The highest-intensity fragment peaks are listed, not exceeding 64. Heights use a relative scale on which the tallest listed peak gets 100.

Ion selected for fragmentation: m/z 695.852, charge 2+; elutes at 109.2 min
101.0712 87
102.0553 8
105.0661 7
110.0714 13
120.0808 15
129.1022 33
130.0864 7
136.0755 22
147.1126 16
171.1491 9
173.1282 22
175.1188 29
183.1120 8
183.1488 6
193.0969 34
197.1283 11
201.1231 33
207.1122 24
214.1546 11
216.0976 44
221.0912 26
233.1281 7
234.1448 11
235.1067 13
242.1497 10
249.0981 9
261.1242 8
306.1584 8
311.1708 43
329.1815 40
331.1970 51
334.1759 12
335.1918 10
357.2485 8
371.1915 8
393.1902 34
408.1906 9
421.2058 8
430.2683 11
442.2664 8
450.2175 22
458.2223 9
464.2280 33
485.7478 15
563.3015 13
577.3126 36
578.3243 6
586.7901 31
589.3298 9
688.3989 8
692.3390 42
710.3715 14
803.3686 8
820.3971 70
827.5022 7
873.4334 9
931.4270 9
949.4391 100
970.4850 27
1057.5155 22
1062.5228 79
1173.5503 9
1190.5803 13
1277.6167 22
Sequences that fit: {"ISQLEQDLASMR": "99%"}
Mods: none
Chemical formula: C57H99N17O21S
Calculated monoisotopic mass: 1389.6922 Da
Backbone bonds with an ion: 11 of 11
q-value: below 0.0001
From protein: Sperm-associated antigen 5 (SPAG5, Q96R06)
Position in protein: 596-607
Species: Homo sapiens
Measured neutral mass: 1389.689 Da
Residues whose order the peaks leave open: none
Annotation: {"101.07": "Imm-Q", "102.06": "Imm-E", "173.13": "a2", "175.12": "y1", "183.11": "b2-H2O", "201.12": "b2", "214.15": "internal-QL-CO", "216.10": "internal-SQ", "242.15": "internal-QL", "306.16": "y2", "311.17": "b3-H2O", "329.18": "b3", "371.19": "internal-QLE", "393.19": "y3", "442.27": "b4", "458.22": "internal-SQLE", "464.23": "y4", "577.31": "y5", "586.79": "y10-H2O++", "692.34": "y6", "803.37": "y7-NH3", "820.40": "y7", "931.43": "y8-H2O", "949.44": "y8", "1062.52": "y9", "1173.55": "y10-NH3", "1190.58": "y10", "1277.62": "y11"}

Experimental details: Species in the dataset: Homo sapiens and Mus musculus. Proteins were subjected to digestion with trypsin. The instrument used was Q Exactive.